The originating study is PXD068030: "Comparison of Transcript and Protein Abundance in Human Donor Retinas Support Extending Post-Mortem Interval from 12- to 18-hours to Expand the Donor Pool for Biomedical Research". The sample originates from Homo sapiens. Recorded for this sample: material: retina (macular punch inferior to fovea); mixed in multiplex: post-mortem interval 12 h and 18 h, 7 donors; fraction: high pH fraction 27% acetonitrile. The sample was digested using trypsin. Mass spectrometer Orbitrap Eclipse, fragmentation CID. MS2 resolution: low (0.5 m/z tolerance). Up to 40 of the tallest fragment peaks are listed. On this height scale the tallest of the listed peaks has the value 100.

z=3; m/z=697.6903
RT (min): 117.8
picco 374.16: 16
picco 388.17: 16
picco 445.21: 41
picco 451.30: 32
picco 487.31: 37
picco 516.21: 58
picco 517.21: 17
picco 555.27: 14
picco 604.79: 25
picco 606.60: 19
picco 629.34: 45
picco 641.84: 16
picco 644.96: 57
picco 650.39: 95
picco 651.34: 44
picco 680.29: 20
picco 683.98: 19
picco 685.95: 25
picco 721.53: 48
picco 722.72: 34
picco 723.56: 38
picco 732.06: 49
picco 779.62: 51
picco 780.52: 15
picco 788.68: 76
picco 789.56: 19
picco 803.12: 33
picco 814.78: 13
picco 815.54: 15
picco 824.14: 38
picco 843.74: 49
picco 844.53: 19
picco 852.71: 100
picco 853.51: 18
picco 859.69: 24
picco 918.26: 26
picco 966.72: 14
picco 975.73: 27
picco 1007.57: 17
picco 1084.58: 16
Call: (ac)-VDMGALDNLIANTAYLQAR (confidence 0.99)
Modified residues: acetylation on the N-terminus
Precursor error: +1.2 ppm
Intensity explained: 64%
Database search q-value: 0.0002
What each peak is: 374.16 y3 +QAR, 487.31 y4 +L, 650.39 y5 +Y, 1007.57 y9, 732.06 y13^2, 788.68 y14^2 +L, 824.14 y15^2 +A, 852.71 y16^2 +G, 918.26 y17^2 +M, 975.73 y18^2 +D, 388.17 b3 +(ac)-VDM, 445.21 b4 +G, 516.21 b5 +A, 629.34 b6 +L, 1084.58 b10, 685.95 b13^2 +ANT, 803.12 b15^2 +AY, 859.69 b16^2 +L, 966.72 y18-18^2, 721.53 b14^2 or y6, 517.21 b5 isotope, 651.34 y5 isotope